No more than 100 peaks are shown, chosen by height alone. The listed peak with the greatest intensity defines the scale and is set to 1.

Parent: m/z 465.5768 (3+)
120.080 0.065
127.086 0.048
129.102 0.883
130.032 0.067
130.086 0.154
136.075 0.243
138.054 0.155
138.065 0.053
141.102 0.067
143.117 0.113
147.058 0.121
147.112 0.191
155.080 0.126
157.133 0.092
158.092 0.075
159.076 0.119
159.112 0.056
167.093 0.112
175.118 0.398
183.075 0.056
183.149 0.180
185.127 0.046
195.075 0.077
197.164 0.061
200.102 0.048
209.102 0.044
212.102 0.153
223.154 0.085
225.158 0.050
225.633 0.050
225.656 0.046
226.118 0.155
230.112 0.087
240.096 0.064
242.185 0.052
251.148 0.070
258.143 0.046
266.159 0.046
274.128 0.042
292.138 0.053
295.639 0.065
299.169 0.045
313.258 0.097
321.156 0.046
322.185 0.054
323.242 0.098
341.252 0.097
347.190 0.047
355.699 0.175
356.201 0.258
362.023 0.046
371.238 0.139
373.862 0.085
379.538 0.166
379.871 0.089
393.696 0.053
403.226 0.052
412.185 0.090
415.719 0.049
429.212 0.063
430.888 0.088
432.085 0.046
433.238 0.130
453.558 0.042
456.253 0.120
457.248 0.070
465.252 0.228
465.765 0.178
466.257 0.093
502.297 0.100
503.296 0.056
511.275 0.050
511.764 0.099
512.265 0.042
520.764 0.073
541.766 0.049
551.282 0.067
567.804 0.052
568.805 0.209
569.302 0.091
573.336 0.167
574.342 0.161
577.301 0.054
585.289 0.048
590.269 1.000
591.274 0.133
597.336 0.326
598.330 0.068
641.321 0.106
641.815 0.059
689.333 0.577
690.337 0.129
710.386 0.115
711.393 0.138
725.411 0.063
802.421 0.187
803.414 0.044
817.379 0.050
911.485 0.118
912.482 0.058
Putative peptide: IAQYH(cam)QHLAEK, 35%; else none of these, 65%
Measured neutral mass: 1393.709 Da
Fragment annotation:
129.102 y1-H2O
130.086 y1-NH3
136.075 immonium Y
147.112 y1
157.133 a2
185.127 b2
258.143 y2-H2O
299.169 y5++
347.190 y3
541.766 y8++
551.282 b9-H2O++
597.336 y5
641.321 y10++

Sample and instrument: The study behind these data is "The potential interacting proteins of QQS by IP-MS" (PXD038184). Sample from Arabidopsis thaliana. The sample: material: anthers; time: flower stage 12-15; extract: immunoprecipitate. enzyme=trypsin. The instrument in this experiment was LTQ; ions were fragmented by HCD.